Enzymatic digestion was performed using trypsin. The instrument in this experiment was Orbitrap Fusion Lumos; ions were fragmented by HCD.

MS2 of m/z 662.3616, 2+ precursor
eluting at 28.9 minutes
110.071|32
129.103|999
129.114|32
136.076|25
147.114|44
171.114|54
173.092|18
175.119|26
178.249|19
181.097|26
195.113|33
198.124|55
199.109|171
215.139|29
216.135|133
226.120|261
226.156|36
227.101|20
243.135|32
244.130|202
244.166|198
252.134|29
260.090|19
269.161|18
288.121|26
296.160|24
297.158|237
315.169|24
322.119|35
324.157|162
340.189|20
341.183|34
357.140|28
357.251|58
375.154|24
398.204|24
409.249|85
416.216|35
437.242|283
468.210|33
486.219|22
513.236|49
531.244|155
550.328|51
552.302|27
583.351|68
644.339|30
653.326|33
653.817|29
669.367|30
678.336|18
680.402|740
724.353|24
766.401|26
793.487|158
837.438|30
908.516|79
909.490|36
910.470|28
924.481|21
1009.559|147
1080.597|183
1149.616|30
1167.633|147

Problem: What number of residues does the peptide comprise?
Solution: Length: 12 residues.

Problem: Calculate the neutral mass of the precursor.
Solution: Subtract 1.00728 from the m/z and multiply the result by 2: 1322.709 Da.

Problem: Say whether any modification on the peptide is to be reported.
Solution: Yes; carbamidomethylation on the N-terminus.

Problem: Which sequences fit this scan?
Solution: (cam)-VSATDLPPELPK (confidence 0.85)

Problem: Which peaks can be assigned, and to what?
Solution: 129.103: a1, 147.114: y1, 173.092: int. AT, 195.113: int. PP, 215.139: int. EL-CO, 216.135: a2, 226.120: b2-H2O, 226.156: y2-H2O, 243.135: int. EL, 244.130: b2, 244.166: y2, 288.121: int. ATD, 297.158: b3-H2O, 315.169: b3, 324.157: int. PPE, 340.189: int. PEL, 357.251: y3, 375.154: int. SATD, 398.204: b4-H2O, 416.216: b4, 437.242: int. LPPE, 513.236: b5-H2O, 531.244: b5, 583.351: y5, 644.339: b6, 680.402: y6, 793.487: y7, 908.516: y8, 1009.559: y9, 1080.597: y10, 1149.616: y11-H2O, 1167.633: y11

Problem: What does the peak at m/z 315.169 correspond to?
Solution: You are looking at b3 at m/z 315.169, which corresponds to the first 3 residues (VSA), charge 1+.

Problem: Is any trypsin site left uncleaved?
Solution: No.